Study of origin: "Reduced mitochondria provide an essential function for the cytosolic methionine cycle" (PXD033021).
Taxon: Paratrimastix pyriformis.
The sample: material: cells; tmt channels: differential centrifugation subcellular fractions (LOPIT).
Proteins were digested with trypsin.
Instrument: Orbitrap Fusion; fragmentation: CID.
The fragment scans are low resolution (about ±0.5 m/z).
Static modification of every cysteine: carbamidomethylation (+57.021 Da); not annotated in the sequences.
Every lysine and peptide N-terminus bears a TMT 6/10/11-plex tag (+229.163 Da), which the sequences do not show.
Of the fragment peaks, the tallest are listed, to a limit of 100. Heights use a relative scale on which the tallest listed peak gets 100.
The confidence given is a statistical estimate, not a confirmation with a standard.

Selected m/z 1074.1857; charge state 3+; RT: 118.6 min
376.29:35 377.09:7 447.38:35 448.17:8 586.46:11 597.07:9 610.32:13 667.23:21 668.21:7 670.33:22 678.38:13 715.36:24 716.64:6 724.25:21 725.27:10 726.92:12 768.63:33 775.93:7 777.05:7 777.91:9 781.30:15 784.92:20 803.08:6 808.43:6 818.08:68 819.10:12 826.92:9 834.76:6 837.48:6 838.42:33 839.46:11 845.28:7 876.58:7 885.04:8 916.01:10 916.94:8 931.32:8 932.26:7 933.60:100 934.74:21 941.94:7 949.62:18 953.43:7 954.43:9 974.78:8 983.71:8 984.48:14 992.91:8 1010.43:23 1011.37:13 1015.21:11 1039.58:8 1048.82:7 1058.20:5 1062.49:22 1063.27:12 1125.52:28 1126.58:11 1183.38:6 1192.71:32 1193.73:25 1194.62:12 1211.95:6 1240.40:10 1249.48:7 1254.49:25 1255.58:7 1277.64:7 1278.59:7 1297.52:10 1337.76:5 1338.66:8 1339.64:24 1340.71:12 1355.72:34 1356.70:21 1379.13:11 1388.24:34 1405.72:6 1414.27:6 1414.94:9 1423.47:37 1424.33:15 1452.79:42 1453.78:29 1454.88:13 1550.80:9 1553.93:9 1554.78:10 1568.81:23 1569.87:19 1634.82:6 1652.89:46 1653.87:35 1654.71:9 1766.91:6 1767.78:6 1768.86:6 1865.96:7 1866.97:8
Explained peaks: 376.29 is y1 | 377.09 is y1+i | 447.38 is y2 | 586.46 is b3 | 610.32 is y3 | 667.23 is y4 | 668.21 is y4+i | 678.38 is y12^2 | 715.36 is b4 | 724.25 is y5 | 725.27 is y5+i | 775.93 is y14-18^2 | 781.30 is y6 | 784.92 is y14^2 | 818.08 is b13-18^2 | 826.92 is b13^2 | 834.76 is y15^2 | 838.42 is y7 | 839.46 is y7+i | 885.04 is y16^2 | 931.32 is b6-18 | 933.60 is b15^2 | 949.62 is b6 | 953.43 is y8 | 984.48 is b16^2 | 1010.43 is y9 | 1011.37 is y9+i | 1015.21 is y18^2 | 1039.58 is b17-18^2 | 1048.82 is b17^2 | 1125.52 is y10 | 1126.58 is y10+i | 1254.49 is y11 | 1255.58 is y11+i | 1277.64 is b23^2 | 1337.76 is y12-18 | 1338.66 is y12-17 | 1339.64 is b10 | 1340.71 is b10+i | 1355.72 is y12 | 1356.70 is y12+i | 1414.27 is b26-18^2 | 1423.47 is b26^2 | 1452.79 is b11 | 1453.78 is b11+i | 1553.93 is b12 | 1554.78 is b12+i | 1568.81 is y14 | 1569.87 is y14+i | 1634.82 is b13-18 | 1652.89 is b13 | 1653.87 is b13+i | 1766.91 is b14 | 1767.78 is b14+i | 1865.96 is b15 | 1866.97 is b15+i
Possible identities:
1. DQIESM(ox)GGEFLTVNVTEDGN(deam)GGGGYAK, probability 98%
Modifications: oxidation on M6 and deamidation on N20
Chemical formula: C131[13C]8H216N32[15N]2O51S
Theoretical neutral mass: 3219.5283 Da
Error: +2.1 ppm
Intensity explained: 68%
Cleavages seen: 21 of 26
Source protein: NAD(P) transhydrogenase, mitochondrial (PAPYR_8461, B0F474)
Position in protein: 743-769
Organism: Paratrimastix pyriformis
Order not shown by the fragments: D1-I3, S5-M6, G7-E9